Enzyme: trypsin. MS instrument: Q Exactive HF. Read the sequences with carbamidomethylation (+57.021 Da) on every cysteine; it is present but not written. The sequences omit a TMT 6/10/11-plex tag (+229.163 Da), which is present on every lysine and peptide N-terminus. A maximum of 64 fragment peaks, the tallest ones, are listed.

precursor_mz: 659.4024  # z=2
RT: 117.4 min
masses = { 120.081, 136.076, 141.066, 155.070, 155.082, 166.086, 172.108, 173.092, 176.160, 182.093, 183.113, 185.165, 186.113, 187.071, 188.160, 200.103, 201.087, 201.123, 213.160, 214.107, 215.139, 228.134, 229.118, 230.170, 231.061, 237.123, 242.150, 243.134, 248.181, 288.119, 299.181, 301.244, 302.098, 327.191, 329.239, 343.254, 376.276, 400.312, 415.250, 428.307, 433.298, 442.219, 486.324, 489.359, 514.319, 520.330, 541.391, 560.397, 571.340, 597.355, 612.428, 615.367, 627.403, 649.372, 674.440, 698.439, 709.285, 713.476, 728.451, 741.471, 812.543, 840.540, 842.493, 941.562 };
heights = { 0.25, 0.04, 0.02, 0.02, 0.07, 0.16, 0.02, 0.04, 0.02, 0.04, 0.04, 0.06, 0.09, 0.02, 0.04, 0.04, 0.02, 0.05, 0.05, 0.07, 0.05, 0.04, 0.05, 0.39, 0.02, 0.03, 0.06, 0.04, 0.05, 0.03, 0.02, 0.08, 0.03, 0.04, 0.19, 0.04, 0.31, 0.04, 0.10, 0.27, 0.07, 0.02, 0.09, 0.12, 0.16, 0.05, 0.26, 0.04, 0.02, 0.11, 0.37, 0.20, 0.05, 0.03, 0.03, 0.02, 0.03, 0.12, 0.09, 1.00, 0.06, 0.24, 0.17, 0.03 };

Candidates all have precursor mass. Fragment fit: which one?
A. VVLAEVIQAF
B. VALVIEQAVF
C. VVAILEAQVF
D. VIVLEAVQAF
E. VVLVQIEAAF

Answer: A, VVLAEVIQAF.

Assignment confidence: 99%
Fragment assignments:
166.09 y1
237.12 y2
329.24 b1
428.31 b2
541.39 b3
612.43 b4
741.47 b5
840.54 b6
301.24 a1
400.31 a2
713.48 a5
812.54 a6
172.11 internal QA-CO
173.09 internal AE-CO
185.17 internal VL-CO
200.10 internal QA
201.09 internal AE
201.12 internal EV-CO
213.16 internal VL
229.12 internal EV
242.15 internal IQ
120.08 F immonium
230.17 intact tag